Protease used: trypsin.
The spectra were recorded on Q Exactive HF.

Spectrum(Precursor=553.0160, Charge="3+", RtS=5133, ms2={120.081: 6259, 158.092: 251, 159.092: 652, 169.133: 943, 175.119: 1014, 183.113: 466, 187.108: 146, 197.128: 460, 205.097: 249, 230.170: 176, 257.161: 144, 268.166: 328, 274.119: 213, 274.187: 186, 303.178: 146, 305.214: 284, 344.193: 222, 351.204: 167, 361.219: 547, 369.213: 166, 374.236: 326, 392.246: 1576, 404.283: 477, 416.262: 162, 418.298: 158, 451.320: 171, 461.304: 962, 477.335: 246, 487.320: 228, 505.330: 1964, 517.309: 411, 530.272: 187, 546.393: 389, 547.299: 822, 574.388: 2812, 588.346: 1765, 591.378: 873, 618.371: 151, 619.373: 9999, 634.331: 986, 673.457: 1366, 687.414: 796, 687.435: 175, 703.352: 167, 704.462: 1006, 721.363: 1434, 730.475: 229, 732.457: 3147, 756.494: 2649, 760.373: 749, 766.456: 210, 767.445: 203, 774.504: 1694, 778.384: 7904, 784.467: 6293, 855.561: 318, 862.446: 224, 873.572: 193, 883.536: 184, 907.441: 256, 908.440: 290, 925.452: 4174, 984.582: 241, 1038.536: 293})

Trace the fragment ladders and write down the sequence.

At charge 3+, a precursor m/z of 553.0160 gives a neutral mass of 1656.026 Da.

y ions in order from the C-terminus, measured from water plus a proton (19.018):
y1 175.119: +156.101 = R
y 303.178: +128.059 = possibly Q, or A + G
y 416.262: +113.084 = L/I
y 517.309: +101.047 = T
y 588.346: +71.037 = A
y 687.414: +99.068 = V
y 784.467: +97.053 = P
y 883.536: +99.069 = V
y 984.582: +101.046 = T
Final y -> MH+: 672.45 = a gap of unknown composition

Starting from a proton (1.007), the b series reads from the N-terminus:
b1 404.283: +403.276 = V with the terminal +304.21
b2 461.304: +57.021 = G
b3 574.388: +113.084 = L/I
b4 673.457: +99.069 = V
b5 774.504: +101.047 = T
b6 873.572: +99.068 = V

Result: [TMTpro]-VGLVTVPVATL{128.059}R, incomplete where a mass is shown. Each L may be isoleucine.

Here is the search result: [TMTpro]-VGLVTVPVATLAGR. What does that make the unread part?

- AG: calculated 128.059, observed 128.059
The whole peptide comes to 1656.026 Da, against 1656.026 measured.

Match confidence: 99%
Ion assignments: 175.12 [y(1) +R], 303.18 [y(3) +AG], 416.26 [y(4) +L], 517.31 [y(5) +T], 588.35 [y(6) +A], 687.41 [y(7) +V], 784.47 [y(8) +P], 883.54 [y(9) +V], 984.58 [y(10) +T], 404.28 [b(1) +[TMTpro]-V], 461.30 [b(2) +G], 574.39 [b(3) +L], 673.46 [b(4) +V], 774.50 [b(5) +T], 873.57 [b(6) +V], 158.09 [y(1)-NH3], 766.46 [y(8)-H2O], 767.45 [y(8)-NH3], 618.37 [y(13)-H2O(2+)], 756.49 [b(5)-H2O], 855.56 [b(6)-H2O], 546.39 [a(3)], 268.17 [int. PVA], 369.21 [int. PVAT], 305.21 [whole tag]